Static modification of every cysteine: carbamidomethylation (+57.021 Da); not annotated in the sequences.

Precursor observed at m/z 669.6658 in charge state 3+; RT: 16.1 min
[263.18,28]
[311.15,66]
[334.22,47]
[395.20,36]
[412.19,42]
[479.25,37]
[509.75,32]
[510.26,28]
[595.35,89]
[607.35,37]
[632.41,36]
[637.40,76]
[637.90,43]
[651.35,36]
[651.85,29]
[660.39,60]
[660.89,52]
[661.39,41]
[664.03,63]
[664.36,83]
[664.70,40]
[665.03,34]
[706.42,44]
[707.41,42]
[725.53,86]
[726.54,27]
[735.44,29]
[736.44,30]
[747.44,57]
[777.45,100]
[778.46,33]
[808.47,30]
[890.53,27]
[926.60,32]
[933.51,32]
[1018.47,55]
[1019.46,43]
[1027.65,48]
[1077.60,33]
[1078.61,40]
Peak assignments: nothing assigned
Suggested sequence: not identified
Neutral mass: 2005.976 Da

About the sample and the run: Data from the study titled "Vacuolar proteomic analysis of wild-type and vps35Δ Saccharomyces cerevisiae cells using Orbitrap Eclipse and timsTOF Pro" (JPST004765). Material from Saccharomyces cerevisiae was analysed. Conditions of this sample: strain: BY4741; material: isolated vacuoles; genotype: vps35 deletion; time: stationary phase. Enzyme used for proteolysis: trypsin. Low-resolution MS/MS; allow 0.5 m/z on fragment masses.